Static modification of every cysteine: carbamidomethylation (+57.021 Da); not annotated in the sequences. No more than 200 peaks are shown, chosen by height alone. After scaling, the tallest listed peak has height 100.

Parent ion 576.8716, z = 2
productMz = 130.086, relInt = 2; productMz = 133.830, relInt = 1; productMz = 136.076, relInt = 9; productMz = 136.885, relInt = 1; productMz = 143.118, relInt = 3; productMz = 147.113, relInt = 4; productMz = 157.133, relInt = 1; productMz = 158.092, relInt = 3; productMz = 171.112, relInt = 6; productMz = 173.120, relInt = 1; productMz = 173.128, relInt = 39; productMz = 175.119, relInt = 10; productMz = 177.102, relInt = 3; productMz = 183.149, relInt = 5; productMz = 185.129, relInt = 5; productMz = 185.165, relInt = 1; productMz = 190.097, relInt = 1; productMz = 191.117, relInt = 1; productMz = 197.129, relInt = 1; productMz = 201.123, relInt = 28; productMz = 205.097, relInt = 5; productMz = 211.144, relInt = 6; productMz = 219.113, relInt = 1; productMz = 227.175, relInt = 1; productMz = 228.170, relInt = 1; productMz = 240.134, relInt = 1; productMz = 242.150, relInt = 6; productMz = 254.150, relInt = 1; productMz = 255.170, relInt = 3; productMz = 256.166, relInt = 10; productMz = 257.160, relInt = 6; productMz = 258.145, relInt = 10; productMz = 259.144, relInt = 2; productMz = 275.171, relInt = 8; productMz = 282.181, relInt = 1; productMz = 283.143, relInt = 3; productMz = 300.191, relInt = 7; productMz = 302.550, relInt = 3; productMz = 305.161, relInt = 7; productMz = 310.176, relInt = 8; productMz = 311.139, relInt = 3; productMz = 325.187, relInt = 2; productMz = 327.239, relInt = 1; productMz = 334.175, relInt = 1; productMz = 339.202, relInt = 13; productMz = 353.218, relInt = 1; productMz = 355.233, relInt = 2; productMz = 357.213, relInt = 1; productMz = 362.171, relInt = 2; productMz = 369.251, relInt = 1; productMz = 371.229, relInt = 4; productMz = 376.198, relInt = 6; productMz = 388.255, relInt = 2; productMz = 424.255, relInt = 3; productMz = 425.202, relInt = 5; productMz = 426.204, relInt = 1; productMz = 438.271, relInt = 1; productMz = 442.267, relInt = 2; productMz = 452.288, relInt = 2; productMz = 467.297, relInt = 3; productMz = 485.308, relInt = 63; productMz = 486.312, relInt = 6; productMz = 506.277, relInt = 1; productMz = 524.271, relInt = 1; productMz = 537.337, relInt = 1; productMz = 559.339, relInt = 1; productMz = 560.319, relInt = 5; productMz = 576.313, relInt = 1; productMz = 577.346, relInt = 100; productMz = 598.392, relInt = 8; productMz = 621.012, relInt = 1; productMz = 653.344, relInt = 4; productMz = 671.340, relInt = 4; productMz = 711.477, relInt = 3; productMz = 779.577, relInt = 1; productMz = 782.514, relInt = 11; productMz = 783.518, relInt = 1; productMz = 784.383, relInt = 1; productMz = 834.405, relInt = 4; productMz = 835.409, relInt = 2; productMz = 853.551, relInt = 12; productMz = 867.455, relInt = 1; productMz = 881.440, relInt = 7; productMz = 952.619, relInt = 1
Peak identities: y1 (147.113) | y2 (275.171) | y3 (388.255) | y4 (485.308) | y5 (598.392) | y6 (711.477) | y7 (782.514) | y8 (853.551) | y9 (952.619) | b2 (201.123) | b3 (300.191) | b4 (371.229) | b5 (442.267) | y1-NH3 (130.086) | y2-H2O (257.160) | y2-NH3 (258.145) | y4-H2O (467.297) | b3-H2O (282.181) | b4-H2O (353.218) | b5-H2O (424.255) | b6-H2O (537.337) | a2 (173.128) | internal-VA-CO (143.118) | internal-AL-CO (157.133) | internal-VA (171.112) | internal-IP-CO (183.149) | internal-AL (185.129) | internal-IP (211.144) | internal-LI (227.175) | internal-LQ (242.150) | internal-AAL (256.166) | internal-PLQ (339.202) | internal-LVAA (355.233) | internal-AALI (369.251) | internal-IPLQ (452.288) | y4 13C (486.312) | y7 13C (783.518)
First choice: SLVAALIPLQK
Conf.: confident, 99%
Also possible: none in contention
Explained intensity: 56% | Protein match: non-specific serine/threonine protein kinase (KK1_011872, A0A151TF18) | Species: Cajanus cajan | Stretches of unproven order: S1-L2

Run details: The biological source of the sample is Cajanus cajan. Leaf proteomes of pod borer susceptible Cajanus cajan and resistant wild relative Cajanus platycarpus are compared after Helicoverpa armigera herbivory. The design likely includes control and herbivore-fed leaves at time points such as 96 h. The sample: material: leaf. The protease here was trypsin. Note that the instrument was Q Exactive HF.